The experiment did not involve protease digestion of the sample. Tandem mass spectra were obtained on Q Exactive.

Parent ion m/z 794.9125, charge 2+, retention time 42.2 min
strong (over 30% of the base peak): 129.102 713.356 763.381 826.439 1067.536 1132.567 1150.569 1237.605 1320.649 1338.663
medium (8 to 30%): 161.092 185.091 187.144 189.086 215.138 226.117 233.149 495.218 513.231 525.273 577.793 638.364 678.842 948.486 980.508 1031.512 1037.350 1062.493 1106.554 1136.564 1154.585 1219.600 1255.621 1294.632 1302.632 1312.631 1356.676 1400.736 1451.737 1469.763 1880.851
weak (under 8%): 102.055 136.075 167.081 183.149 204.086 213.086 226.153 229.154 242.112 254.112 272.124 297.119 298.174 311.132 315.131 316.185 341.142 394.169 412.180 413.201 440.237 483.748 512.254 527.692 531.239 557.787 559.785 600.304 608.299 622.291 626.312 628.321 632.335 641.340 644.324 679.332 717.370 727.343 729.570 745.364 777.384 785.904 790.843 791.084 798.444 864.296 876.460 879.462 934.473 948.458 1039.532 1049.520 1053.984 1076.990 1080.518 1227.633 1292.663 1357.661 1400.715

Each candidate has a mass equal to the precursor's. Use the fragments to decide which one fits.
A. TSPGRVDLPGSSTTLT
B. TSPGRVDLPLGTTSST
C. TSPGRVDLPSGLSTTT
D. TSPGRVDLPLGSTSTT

Chosen: A (TSPGRVDLPGSSTTLT). Matched b and y ions: 16 for A, 7 for B, 8 for C and 8 for D.

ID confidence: 0.99
Identified fragments:
m/z 826.439: b8
m/z 1338.663: b14-H2O
m/z 713.356: b7
m/z 763.381: y8
m/z 1067.536: b11
m/z 1237.605: b13-H2O
m/z 1136.564: b12-H2O
m/z 215.138: y2-H2O
m/z 1400.736: y14
m/z 1469.763: b15
m/z 525.273: b11-H2O++
m/z 1255.621: b13
m/z 1451.737: b15-H2O
m/z 1154.585: b12
m/z 1356.676: b14
m/z 638.364: internal PGRVDL
m/z 189.086: b2
m/z 233.149: y2
m/z 185.091: internal SP
m/z 678.842: b14++
m/z 577.793: b12++
m/z 161.092: a2
m/z 980.508: b10
m/z 242.112: internal SPG
m/z 1049.520: b11-H2O
m/z 785.904: precursor-H2O++
m/z 316.185: y3-H2O
m/z 1227.633: a13
m/z 102.055: y1-H2O
m/z 798.444: a8
m/z 876.460: y9
m/z 745.364: y8-H2O
m/z 628.321: b13++
m/z 167.081: internal SP-H2O
m/z 531.239: internal PGSSTT